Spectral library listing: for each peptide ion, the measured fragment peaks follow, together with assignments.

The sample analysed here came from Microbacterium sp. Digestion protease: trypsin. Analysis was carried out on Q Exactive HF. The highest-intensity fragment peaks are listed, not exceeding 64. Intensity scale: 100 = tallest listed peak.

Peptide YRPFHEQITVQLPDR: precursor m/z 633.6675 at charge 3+
136.076 24 imm Y
147.113 5
157.097 8
158.093 7 y1-NH3
173.128 18 internal TV-CO
175.120 75 y1
197.128 7
201.123 8 internal TV
203.103 5
214.155 7
240.098 5 internal EQ-H2O
258.109 8 internal EQ
302.484 6
303.146 37 b2-NH3
320.171 27 b2
370.173 23 y3-NH3
387.199 57 y3
500.280 35 y4
505.302 6
564.293 11 b4
611.315 6 y5-NH3
618.383 6
628.341 59 y5
639.302 6
673.358 9 a5
701.345 34 b5
702.361 10
727.410 41 y6
747.419 8
828.458 100 y7
830.398 27 b6
860.507 9
941.543 41 y8
958.458 18 b7
1064.556 6
1069.600 10 y9
Conf.: 99%

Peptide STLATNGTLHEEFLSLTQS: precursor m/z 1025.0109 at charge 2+
173.129 34 internal LS-CO
175.118 29
195.078 13
201.124 18 internal LS
216.098 70 y2-H2O
217.081 62 y2-NH3
230.114 100 internal TQ
234.108 65 y2
251.151 37 internal LH
257.076 14
284.159 68 b3-H2O
302.171 39 b3
302.525 16
306.156 18
317.146 18 y3-H2O
318.131 14 y3-NH3
324.167 98
335.155 51 y3
345.225 20
409.252 13
437.256 12
996.498 16 b10
1125.535 15
1254.604 40 b12
1401.666 65 b13
1514.744 63 b14
1583.755 29 b15-H2O
1601.780 19 b15
1696.842 19 b16-H2O
Conf.: 99%

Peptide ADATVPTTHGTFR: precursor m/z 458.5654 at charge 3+
110.072 41 imm H
115.087 14
129.102 46
141.066 100
159.076 61 a2
168.288 11
171.112 13
173.128 55
175.119 11 y1
187.072 79 b2
254.149 12
270.109 17
378.150 12
480.255 19 y4
617.308 15 y5
718.368 39 y6
819.410 37 y7
916.458 91 y8
Conf.: 99%

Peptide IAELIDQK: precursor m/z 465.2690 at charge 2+
69.071 5
70.066 7
72.082 14
84.045 1 imm E-H2O
84.081 3 imm K-NH3
86.097 100 imm L/I
101.072 1 imm Q
102.055 4 imm E
110.072 5
120.081 4
127.087 2
129.102 6 y1-H2O
130.086 1 y1-NH3
136.076 3
147.113 4 y1
157.134 26 a2
175.092 1
175.119 6
185.129 20 b2
197.129 1
199.181 1
201.088 5 internal AE
209.139 1
243.135 1 internal EL
257.162 5 y2-H2O
258.146 11 y2-NH3
275.171 9 y2
314.172 8 b3
357.180 1
390.199 8 y3
450.213 1
488.263 1
503.284 5 y4
587.327 1
616.365 5 y5
745.410 6 y6
816.444 6 y7
Conf.: 99%